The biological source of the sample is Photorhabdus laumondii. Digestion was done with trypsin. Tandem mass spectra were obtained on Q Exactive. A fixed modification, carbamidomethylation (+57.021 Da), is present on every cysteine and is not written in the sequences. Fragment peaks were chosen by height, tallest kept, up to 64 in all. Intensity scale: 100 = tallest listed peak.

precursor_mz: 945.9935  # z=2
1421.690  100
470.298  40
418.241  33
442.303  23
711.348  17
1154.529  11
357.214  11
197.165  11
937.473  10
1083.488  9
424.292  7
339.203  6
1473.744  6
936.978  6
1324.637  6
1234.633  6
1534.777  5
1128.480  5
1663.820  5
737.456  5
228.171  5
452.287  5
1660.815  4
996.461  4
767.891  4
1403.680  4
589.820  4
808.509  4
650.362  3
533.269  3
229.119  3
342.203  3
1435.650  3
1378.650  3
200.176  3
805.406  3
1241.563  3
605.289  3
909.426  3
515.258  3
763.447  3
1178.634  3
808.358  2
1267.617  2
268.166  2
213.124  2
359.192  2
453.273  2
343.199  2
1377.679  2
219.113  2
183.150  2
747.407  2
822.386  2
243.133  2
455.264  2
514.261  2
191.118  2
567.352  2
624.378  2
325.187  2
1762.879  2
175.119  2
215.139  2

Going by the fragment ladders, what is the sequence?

Precursor m/z 945.9935 at 2+ works out to 1889.972 Da neutral mass.

Reading from the C-terminal end, the y series starts at water plus a proton (19.018):
y1 175.119: +156.101 = R
y ion 418.241: +243.122 = a gap that may be D + K, or R + S (this step gives no order)
y ion 533.269: +115.028 = possibly D
y ion 909.426: +376.157 = residues left unassigned
y ion 996.461: +87.035 = S
y ion 1083.488: +87.027 = S
y ion 1154.529: +71.041 = A
y ion 1267.617: +113.088 = L/I
y ion 1324.637: +57.020 = G
y ion 1421.690: +97.053 = P
y ion 1534.777: +113.087 = L/I
y ion 1663.820: +129.043 = E
y ion 1762.879: +99.059 = V
Delta mass, final y ion to intact peptide (MH+): 128.10 = K

b ladder, starting at 1.007 for a proton, read from the N-terminus:
b2 228.171: +227.164 = a gap that may be K + V (this step gives no order)
b3 357.214: +129.043 = E
b4 470.298: +113.084 = L/I
b5 567.352: +97.054 = P
b6 624.378: +57.026 = G
b7 737.456: +113.078 = L/I
b ion 1473.744: +736.288 = residues left unassigned

So far the sequence reads KVELPGLASS(376.157 Da)(115.028 Da)(243.122 Da)R, with masses in place of the unread parts. L stands for leucine or isoleucine, which have the same mass.

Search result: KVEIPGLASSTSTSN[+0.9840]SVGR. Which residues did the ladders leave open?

376.157 = TSTS (calculated 376.159)
115.028 = N[+0.9840] (calculated 115.027)
243.122 = SVG (calculated 243.122)
Total: 1889.969 Da calculated, 1889.972 Da from the precursor.

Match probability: 0.99
Fragment matches: 175.119 -> y1, 200.176 -> a2, 215.139 -> int. EI-CO, 228.171 -> b2, 229.119 -> int. VE, 243.133 -> int. EI, 268.166 -> int. IPG, 339.203 -> b3-H2O, 342.203 -> int. VEI, 357.214 -> b3, 359.192 -> int. LASS, 418.241 -> y4, 442.303 -> a4, 452.287 -> b4-H2O, 453.273 -> b4-NH3, 470.298 -> b4, 515.258 -> y5-H2O, 533.269 -> y5, 567.352 -> b5, 624.378 -> b6, 711.348 -> y15^2, 737.456 -> b7, 767.891 -> y16^2, 909.426 -> y9, 937.473 -> precursor-NH3^2, 996.461 -> y10, 1083.488 -> y11, 1154.529 -> y12, 1267.617 -> y13, 1324.637 -> y14, 1403.680 -> y15-H2O, 1421.690 -> y15, 1473.744 -> b15, 1534.777 -> y16, 1663.820 -> y17, 1762.879 -> y18